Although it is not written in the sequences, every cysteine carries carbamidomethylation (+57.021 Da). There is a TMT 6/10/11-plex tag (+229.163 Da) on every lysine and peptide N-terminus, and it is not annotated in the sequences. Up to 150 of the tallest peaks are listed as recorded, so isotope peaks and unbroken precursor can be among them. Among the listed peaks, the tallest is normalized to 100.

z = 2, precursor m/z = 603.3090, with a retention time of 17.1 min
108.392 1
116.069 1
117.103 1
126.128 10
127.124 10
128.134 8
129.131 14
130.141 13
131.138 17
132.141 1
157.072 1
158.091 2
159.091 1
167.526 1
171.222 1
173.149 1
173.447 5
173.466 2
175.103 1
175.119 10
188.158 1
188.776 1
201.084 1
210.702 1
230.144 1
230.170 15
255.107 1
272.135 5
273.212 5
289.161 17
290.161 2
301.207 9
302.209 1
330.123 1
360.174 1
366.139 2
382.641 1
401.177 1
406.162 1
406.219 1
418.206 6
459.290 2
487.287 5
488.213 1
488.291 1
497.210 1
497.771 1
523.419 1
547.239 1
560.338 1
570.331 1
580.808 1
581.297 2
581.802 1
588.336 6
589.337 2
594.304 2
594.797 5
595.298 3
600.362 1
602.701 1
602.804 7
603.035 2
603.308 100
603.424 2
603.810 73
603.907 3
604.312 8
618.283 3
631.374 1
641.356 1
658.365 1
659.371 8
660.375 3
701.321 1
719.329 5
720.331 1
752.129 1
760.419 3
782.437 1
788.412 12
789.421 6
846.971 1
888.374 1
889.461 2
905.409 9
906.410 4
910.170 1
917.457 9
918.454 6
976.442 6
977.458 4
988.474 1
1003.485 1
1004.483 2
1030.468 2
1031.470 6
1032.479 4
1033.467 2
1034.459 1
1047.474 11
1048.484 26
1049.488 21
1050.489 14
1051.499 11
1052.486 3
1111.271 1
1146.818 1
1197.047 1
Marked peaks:
| m/z | ion |
|---|---|
| 175.119 | y1 +R |
| 289.161 | y2 +N |
| 418.206 | y3 +E |
| 547.239 | y4 +E |
| 618.283 | y5 +A |
| 719.329 | y6 +T |
| 360.174 | y6^2+ |
| 905.409 | y7 +W |
| 301.207 | b1 +A |
| 487.287 | b2 +W |
| 588.336 | b3 +T |
| 659.371 | b4 +A |
| 788.412 | b5 +E |
| 917.457 | b6 +E |
| 158.091 | y1-NH3 |
| 272.135 | y2-NH3 |
| 401.177 | y3-NH3 |
| 701.321 | y6-H2O |
| 888.374 | y7-NH3 |
| 570.331 | b3-H2O |
| 641.356 | b4-H2O |
| 273.212 | a1 |
| 459.290 | a2 |
| 560.338 | a3 |
| 631.374 | a4 |
| 760.419 | a5 |
| 889.461 | a6 |
| 594.304 | parent-H2O^2+ |
| 594.797 | parent-NH3^2+ |
| 603.308 | parent^2+ |
| 488.213 | internal-WTAE |
| 159.091 | imm W |
| 230.170 | intact tag |
| 126.128 | tag reporter |
| 127.124 | tag reporter |
| 128.134 | tag reporter |
| 129.131 | tag reporter |
| 130.141 | tag reporter |
| 131.138 | tag reporter |
| 132.141 | tag reporter 13C |
| 302.209 | b1 13C |
| 488.291 | b2 13C |
| 589.337 | b3 13C |
| 595.298 | parent-NH3^2+ 13C |
| 603.810 | parent^2+ 13C |
| 604.312 | parent^2+ 13C2 |
| 660.375 | b4 13C |
| 720.331 | y6 13C |
| 789.421 | b5 13C |
| 906.410 | y7 13C |
| 918.454 | b6 13C |
Best candidate: AWTAEENR [almost certain]
Error: -0.4 ppm
Explained intensity: 72%
Backbone bonds with an ion: 7 of 7
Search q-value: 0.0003
Measured neutral mass: 1204.603 Da

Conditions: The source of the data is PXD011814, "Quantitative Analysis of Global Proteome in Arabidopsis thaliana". This one is from Arabidopsis thaliana. The sample: material: seedling. Digested with trypsin. MS2 spectra: HCD, acquired on Q Exactive.